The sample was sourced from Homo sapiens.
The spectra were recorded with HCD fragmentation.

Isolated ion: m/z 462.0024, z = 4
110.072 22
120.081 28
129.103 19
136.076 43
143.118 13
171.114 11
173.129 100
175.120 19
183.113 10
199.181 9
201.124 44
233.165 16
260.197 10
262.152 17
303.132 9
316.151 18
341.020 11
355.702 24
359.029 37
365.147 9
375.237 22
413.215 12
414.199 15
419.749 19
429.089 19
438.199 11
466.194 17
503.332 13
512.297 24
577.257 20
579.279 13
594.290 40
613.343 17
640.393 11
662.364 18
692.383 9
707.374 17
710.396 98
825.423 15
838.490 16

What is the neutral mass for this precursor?
From (m/z − 1.00728) × 4 we get 1843.980 Da.

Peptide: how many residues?
The peptide has 16 residues.

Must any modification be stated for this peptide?
No, none to report.

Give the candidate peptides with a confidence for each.
KTSNYLISLDPTHLSR
Conf.: 99%

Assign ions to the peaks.
y1 (175.120), y2 (262.152), y3 (375.237), y4 (512.297), y5 (613.343), y6 (710.396), y6(2+) (355.702), y7 (825.423), y7(2+) (413.215), b5 (594.290), b6 (707.374), y6-18 (692.383), b4-17 (414.199), IS-28 internal (173.129), IS-18 internal (183.113), IS internal (201.124), TSN internal (303.132), SLD internal (316.151), SNY internal (365.147), TSNY internal (466.194), immonium H (110.072), immonium Y (136.076)

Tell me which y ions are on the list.
y1, y2, y3, y4, y5, y6 and y7.

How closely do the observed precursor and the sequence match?
The m/z calculates to 462.0021, so the error is +0.7 ppm.

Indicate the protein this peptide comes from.
Tubby-related protein 2 (TULP2, O00295), residues 329 to 344.

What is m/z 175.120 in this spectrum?
m/z 175.120 is due to y1, that is, the last residue (R), charge 1+.